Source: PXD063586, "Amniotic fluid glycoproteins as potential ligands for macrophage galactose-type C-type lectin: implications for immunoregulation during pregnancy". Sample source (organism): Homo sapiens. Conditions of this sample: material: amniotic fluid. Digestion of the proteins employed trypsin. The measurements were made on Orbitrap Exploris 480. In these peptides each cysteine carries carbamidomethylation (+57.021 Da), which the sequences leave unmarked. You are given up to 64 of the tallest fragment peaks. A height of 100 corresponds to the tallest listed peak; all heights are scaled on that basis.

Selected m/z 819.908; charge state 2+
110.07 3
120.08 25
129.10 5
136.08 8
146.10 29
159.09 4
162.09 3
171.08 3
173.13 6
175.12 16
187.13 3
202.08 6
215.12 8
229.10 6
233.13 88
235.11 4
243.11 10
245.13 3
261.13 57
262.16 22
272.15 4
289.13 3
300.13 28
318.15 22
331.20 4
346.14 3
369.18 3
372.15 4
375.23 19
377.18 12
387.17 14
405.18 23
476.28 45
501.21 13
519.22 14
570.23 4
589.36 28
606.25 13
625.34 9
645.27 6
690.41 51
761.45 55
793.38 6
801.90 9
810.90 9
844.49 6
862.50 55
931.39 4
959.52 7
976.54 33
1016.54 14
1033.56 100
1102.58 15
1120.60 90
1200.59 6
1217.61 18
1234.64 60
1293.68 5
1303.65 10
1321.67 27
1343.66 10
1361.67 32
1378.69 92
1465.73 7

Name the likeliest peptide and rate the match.
[Delta:H(2)C(2)]-FSGSNSGNTATLTISR
Assignment confidence: 0.85
Other contenders: other (0.15)

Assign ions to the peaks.
- imm. F, 120.08
- a1, 146.10
- y1, 175.12
- internal-SN, 202.08
- a2, 233.13
- b2-H2O, 243.11
- y2-NH3, 245.13
- b2, 261.13
- b3-H2O, 300.13
- b3, 318.15
- internal-SGSN, 346.14
- y3, 375.23
- a4, 377.18
- b4-H2O, 387.17
- b4, 405.18
- y4, 476.28
- b5-H2O, 501.21
- b5, 519.22
- b6, 606.25
- y6, 690.41
- y7, 761.45
- parent-H2O(2+), 810.90
- y8-H2O, 844.49
- y8, 862.50
- b10-H2O, 931.39
- y9-NH3, 959.52
- y9, 976.54
- y10-NH3, 1016.54
- y10, 1033.56
- y11-H2O, 1102.58
- y11, 1120.60
- y12-NH3, 1217.61
- y12, 1234.64
- y13-H2O, 1303.65
- y13, 1321.67
- y14-NH3, 1361.67
- y14, 1378.69
- y15, 1465.73

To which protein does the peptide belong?
Immunoglobulin lambda variable 3-9 (IGLV3-9, A0A075B6K5), residues 80 to 95 (other genes whose proteins hold it: 1).

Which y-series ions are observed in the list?
y1, y3, y4, y6, y7, y8, y9, y10, y11, y12, y13, y14 and y15.

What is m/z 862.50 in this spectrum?
The signal at m/z 862.50 is annotated y8: the last 8 residues (TATLTISR), charge 1+.